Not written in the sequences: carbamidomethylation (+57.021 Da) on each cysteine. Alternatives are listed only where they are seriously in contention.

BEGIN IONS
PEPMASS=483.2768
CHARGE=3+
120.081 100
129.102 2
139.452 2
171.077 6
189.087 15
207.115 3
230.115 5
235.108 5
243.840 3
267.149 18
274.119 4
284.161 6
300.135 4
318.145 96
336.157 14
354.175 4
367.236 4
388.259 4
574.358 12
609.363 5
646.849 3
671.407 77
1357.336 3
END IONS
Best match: TQLSSFIPSVLQK (90%)
Modified residues: none
Formula: C66H110N16O20
Calculated monoisotopic mass: 1446.8082 Da
Precursor mass error: +0.2 ppm
Intensity explained: 54%
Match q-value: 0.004
Observed mass: 1446.809 Da
Order not shown by the fragments: T1-Q2, L3-I7, S9-V10, L11-K13
Assignments: 120.081 -> imm. F | 671.407 -> y6 | 574.358 -> y5 | 284.161 -> internal PSV | 235.108 -> internal SF | 230.115 -> b2 | 388.259 -> y3 | 207.115 -> internal SF-CO | 129.102 -> y1-H2O

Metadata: Species in the dataset: Spodoptera frugiperda and Trichoplusia ni. Sample details: strain: High Five; material: cells; extract: tryptic peptides, high pH reversed-phase prefractionated; method: MaxQuant Andromeda peak list, HCD FTMS. Protease for the digest: trypsin. These are deconvoluted peaks, so an ion of higher charge, the precursor included, can appear at its 1+ m/z.